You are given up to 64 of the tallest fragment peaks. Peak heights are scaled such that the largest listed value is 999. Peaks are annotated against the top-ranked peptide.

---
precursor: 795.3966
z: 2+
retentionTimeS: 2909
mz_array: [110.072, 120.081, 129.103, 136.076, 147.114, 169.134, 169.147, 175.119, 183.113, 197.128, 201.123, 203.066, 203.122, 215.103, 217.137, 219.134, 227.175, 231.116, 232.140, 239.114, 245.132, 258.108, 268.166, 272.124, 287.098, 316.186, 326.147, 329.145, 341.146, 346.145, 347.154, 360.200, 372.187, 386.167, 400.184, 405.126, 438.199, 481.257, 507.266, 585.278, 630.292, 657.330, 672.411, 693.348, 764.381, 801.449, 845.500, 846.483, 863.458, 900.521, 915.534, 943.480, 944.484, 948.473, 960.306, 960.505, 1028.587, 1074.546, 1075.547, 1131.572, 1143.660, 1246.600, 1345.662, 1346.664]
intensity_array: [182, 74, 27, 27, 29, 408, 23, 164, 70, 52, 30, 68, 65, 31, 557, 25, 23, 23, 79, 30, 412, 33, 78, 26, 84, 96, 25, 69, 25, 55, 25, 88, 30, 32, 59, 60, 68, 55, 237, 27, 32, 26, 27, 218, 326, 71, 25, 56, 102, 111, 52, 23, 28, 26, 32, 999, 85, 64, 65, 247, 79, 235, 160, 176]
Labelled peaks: 175.119: y1; 232.140: y2; 360.200: y3; 507.266: y4; 693.348: y5; 764.381: y6; 863.458: y7; 960.505: y8; 1074.546: y9; 1131.572: y10; 1246.600: y11; 1345.662: y12; 245.132: b2; 630.292: b6; 943.480: y8-NH3; 217.137: a2; 169.134: int. PV-CO; 197.128: int. PV; 203.122: int. MV-CO; 215.103: int. VD; 231.116: int. MV; 268.166: int. PVA; 272.124: int. VDG; 287.098: int. DGN; 346.145: int. MVD; 386.167: int. VDGN; 120.081: immonium F; 1075.547: y9 iso1; 1346.664: y12 iso1
Top hit: IMVDGNPVAWFQGR - very strong, 99%
Modified residues: none
Molecular formula: C72H108N20O19S
Precursor mass error: -2.1 ppm
Intensity explained: 75%
Stretches of unproven order: I1-M2

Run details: Digestion protease: trypsin. Data were collected on Q Exactive.